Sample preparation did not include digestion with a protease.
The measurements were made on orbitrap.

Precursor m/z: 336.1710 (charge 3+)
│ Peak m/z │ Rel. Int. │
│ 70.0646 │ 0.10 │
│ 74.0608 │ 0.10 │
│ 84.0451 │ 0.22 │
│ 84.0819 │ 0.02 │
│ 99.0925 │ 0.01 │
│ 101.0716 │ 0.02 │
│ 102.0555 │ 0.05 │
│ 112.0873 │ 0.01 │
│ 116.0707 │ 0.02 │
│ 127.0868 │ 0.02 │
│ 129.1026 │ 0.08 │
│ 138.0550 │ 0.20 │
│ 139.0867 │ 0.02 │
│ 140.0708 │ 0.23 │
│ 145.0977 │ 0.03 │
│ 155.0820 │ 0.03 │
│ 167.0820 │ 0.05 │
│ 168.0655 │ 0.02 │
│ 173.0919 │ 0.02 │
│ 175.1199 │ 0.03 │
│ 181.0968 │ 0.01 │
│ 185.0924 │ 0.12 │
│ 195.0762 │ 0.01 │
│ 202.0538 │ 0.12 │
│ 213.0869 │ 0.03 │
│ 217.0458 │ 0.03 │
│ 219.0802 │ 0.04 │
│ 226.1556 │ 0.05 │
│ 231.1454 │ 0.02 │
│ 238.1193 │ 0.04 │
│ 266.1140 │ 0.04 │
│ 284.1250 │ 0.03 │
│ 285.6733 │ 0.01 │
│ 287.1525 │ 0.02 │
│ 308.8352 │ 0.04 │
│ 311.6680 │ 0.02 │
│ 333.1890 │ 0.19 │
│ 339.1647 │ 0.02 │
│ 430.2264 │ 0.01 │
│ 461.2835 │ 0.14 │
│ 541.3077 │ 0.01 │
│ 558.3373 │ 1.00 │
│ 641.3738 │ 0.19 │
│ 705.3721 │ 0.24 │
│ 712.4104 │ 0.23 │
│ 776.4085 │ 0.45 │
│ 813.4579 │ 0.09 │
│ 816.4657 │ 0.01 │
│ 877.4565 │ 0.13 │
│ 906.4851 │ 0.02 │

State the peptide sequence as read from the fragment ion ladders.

For precursor m/z 336.1710 and charge 3+: neutral mass 1005.491 Da.

y series from the C-terminal end, starting value H2O + H+ (19.018):
y1 175.1199: +156.1021 = R
y3 333.1890: +158.0691 = a gap consistent with A + S, or G + T
y4 461.2835: +128.0945 = K
y5 558.3373: +97.0538 = P
y6 705.3721: +147.0348 = M(+15.99)
y7 776.4085: +71.0364 = A
y8 877.4565: +101.0480 = T
Remainder from the last y ion to MH+: 129.04 = E

The steps fix ETAM(ox)PK<158.0691>R, where a mass stands for residues that they leave open.

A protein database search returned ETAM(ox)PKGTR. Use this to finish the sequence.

Gap 158.0691 -> GT (158.069)
Calculated mass 1005.491 Da; observed 1005.491 Da.

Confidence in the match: 99%
Annotated peaks: 558.3373 -> y5; 776.4085 -> y7; 705.3721 -> y6; 712.4104 -> y7-CH4SO; 84.0451 -> immonium E-H2O; 641.3738 -> y6-CH4SO; 333.1890 -> y3; 461.2835 -> y4; 877.4565 -> y8; 74.0608 -> immonium T; 70.0646 -> immonium P; 813.4579 -> y8-CH4SO; 226.1556 -> internal PK; 102.0555 -> a1; 219.0802 -> internal AM(ox); 175.1199 -> y1; 213.0869 -> b2-H2O; 284.1250 -> b3-H2O; 155.0820 -> internal TA-H2O; 145.0977 -> internal TA-CO; 231.1454 -> y4++; 84.0819 -> immonium K-NH3; 173.0919 -> internal TA; 541.3077 -> y5-NH3; 112.0873 -> immonium R-NH3; 430.2264 -> y8-H2O++